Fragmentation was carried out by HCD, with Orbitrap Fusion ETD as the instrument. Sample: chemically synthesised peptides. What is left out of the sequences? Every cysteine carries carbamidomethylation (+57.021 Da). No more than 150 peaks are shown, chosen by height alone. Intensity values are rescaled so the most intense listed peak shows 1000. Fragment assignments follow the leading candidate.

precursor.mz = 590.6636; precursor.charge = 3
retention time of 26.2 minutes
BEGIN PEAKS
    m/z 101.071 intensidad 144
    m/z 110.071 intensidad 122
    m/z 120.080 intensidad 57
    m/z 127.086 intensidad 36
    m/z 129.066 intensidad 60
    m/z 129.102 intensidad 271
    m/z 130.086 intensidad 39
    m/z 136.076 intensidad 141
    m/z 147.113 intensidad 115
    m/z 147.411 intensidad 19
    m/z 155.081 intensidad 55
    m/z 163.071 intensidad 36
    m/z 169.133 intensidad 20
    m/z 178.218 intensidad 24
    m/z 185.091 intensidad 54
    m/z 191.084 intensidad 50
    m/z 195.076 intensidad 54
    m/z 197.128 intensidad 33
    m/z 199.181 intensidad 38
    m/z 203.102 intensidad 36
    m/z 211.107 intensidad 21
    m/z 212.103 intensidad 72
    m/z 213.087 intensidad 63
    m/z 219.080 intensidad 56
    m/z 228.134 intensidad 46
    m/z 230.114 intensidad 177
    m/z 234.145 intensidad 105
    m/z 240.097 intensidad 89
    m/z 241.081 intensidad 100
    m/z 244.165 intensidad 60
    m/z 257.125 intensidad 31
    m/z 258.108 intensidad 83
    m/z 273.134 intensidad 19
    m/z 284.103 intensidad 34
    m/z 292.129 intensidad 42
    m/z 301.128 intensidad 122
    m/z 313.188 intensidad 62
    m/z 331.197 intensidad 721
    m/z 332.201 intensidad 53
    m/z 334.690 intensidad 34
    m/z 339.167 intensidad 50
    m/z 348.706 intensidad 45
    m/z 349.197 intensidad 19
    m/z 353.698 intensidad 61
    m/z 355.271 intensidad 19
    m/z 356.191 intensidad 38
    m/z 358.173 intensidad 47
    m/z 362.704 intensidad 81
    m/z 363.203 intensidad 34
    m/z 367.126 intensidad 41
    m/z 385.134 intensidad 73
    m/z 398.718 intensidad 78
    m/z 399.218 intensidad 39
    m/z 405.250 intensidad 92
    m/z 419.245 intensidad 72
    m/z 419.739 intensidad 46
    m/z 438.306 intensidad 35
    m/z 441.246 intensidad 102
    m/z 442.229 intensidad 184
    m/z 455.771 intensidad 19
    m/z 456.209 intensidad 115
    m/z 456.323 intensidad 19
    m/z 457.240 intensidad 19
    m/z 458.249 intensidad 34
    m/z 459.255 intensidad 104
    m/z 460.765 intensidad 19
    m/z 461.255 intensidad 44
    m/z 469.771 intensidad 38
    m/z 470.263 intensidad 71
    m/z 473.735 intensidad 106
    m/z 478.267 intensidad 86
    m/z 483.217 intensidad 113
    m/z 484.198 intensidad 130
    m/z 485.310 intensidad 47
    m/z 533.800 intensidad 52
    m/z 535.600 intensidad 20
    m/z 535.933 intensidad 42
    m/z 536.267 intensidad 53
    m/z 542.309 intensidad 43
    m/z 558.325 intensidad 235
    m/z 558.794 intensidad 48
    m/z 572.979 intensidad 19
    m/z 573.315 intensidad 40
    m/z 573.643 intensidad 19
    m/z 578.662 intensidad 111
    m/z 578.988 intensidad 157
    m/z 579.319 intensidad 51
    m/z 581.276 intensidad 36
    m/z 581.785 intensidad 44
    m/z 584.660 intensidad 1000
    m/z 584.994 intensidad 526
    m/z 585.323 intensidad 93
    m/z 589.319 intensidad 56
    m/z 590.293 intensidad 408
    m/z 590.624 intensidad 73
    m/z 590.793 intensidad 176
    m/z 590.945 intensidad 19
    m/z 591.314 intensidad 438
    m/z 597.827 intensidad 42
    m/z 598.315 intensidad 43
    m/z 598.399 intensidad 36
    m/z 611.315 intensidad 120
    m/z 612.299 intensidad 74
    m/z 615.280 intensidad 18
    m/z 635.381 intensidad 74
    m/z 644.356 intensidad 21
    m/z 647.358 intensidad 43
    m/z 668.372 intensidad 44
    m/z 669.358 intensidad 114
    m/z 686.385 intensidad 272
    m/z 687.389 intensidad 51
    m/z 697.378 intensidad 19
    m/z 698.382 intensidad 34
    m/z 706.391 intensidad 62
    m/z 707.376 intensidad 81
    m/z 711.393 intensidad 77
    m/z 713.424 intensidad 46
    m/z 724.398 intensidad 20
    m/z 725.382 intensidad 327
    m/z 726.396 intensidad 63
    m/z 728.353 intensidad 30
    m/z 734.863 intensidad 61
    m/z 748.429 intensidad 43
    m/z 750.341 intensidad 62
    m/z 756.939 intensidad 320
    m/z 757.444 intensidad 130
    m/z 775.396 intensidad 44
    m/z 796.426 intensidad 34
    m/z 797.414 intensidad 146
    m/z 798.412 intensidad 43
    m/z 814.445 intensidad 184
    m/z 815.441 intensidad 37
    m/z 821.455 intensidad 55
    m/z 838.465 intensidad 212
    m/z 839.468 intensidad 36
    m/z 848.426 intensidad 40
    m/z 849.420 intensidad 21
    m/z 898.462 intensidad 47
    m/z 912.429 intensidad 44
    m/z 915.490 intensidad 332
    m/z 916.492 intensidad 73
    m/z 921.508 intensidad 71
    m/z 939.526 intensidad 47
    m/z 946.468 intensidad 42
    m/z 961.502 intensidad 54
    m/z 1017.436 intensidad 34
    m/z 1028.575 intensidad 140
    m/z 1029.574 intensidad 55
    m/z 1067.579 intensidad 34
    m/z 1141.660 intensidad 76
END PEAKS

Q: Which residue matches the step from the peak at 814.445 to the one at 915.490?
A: The observed gap, 101.045, agrees with the residue mass of threonine (T), 101.048.

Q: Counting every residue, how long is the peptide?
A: 16 residues.

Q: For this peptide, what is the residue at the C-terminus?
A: Lysine (K).

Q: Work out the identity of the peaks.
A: 147.11 = y(1), 234.15 = y(2), 331.20 = y(3), 459.26 = y(4), 558.33 = y(5), 686.39 = y(6), 814.45 = y(7), 915.49 = y(8), 458.25 = y(8)^2+, 1028.58 = y(9), 1141.66 = y(10), 635.38 = y(11)^2+, 713.42 = y(13)^2+, 756.94 = y(14)^2+, 821.46 = y(15)^2+, 258.11 = b(2), 129.10 = y(1)-18, 130.09 = y(1)-17, 313.19 = y(3)-18, 441.25 = y(4)-18, 442.23 = y(4)-17, 668.37 = y(6)-18, 669.36 = y(6)-17, 334.69 = y(6)-18^2+, 796.43 = y(7)-18, 797.41 = y(7)-17, 398.72 = y(7)-18^2+, 898.46 = y(8)-17, 748.43 = y(14)-17^2+, 240.10 = b(2)-18, 241.08 = b(2)-17, 385.13 = b(4)-17, 483.22 = b(5)-18, 484.20 = b(5)-17, 611.32 = b(6)-18, 612.30 = b(6)-17, 724.40 = b(7)-18, 725.38 = b(7)-17, 362.70 = b(7)-18^2+, 838.47 = b(8)-17, 419.25 = b(8)-18^2+, 419.74 = b(8)-17^2+, 469.77 = b(9)-18^2+, 470.26 = b(9)-17^2+, 1067.58 = b(10)-17, 533.80 = b(10)-18^2+, 597.83 = b(11)-18^2+, 598.32 = b(11)-17^2+, 647.36 = b(12)-18^2+, 711.39 = b(13)-18^2+, 101.07 = a(1), 230.11 = a(2), 584.66 = p-18^3+, 185.09 = int. PS, 228.13 = int. QV, 257.13 = int. QQ, 355.27 = int. KII, 356.19 = int. QQV, 358.17 = int. TQQ, 456.32 = int. KIIT, 457.24 = int. TQQV, 332.20 = y(3) isotope, 363.20 = b(7)-18^2+ isotope, 399.22 = y(7)-18^2+ isotope, 584.99 = p-18^3+ isotope, 585.32 = p-18^3+ 2nd isotope, 687.39 = y(6) isotope, 726.40 = b(7)-17 isotope, 757.44 = y(14)^2+ isotope, 798.41 = y(7)-17 isotope, 815.44 = y(7) isotope, 839.47 = b(8)-17 isotope, 916.49 = y(8) isotope, 1029.57 = y(9) isotope

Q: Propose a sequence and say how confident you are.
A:
* QESGVKIITQQVQPSK [0.99]

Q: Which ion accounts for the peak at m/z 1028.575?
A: Identity of m/z 1028.575: y(9) - the last 9 residues (ITQQVQPSK), charge 1+.

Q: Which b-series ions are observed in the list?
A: b2.

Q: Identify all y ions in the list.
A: y1, y2, y3, y4, y5, y6, y7, y8, y9, y10, y11, y13, y14 and y15.

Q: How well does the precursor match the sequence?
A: The m/z should be 590.6634 in theory, so the error is +0.4 ppm.